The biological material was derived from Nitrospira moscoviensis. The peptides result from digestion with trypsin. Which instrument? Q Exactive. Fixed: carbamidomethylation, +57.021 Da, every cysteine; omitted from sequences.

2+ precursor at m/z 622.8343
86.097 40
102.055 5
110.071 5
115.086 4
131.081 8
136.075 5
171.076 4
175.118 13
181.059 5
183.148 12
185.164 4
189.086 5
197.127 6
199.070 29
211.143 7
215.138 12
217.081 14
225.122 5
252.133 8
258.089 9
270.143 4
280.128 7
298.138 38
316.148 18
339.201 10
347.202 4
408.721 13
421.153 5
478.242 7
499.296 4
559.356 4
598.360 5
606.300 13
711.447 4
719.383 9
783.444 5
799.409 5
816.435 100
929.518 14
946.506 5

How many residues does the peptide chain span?
Residues: 11.

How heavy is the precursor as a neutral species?
1243.654 Da, calculated as (m/z − 1.00728) × 2.

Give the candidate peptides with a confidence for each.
{"ESVLPLQMATR": "very strong, 99%"}

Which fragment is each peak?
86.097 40 imm L/I
102.055 5 a(1)
110.071 5 unassigned
115.086 4 unassigned
131.081 8 unassigned
136.075 5 unassigned
171.076 4 unassigned
175.118 13 y(1)
181.059 5 unassigned
183.148 12 internal LP-28
185.164 4 unassigned
189.086 5 a(2)
197.127 6 unassigned
199.070 29 b(2)-18
211.143 7 internal LP
215.138 12 unassigned
217.081 14 b(2)
225.122 5 unassigned
252.133 8 unassigned
258.089 9 unassigned
270.143 4 unassigned
280.128 7 unassigned
298.138 38 b(3)-18
316.148 18 b(3)
339.201 10 internal PLQ
347.202 4 y(3)
408.721 13 y(7)^2
421.153 5 unassigned
478.242 7 y(4)
499.296 4 unassigned
559.356 4 unassigned
598.360 5 unassigned
606.300 13 y(5)
711.447 4 unassigned
719.383 9 y(6)
783.444 5 unassigned
799.409 5 y(7)-17
816.435 100 y(7)
929.518 14 y(8)
946.506 5 unassigned

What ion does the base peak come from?
What appears at m/z 816.435 is y(7), namely the last 7 residues (PLQMATR), charge 1+.

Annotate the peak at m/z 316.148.
It is b(3) at m/z 316.148: the first 3 residues (ESV), charge 1+.

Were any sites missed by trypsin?
Missed cleavages: none.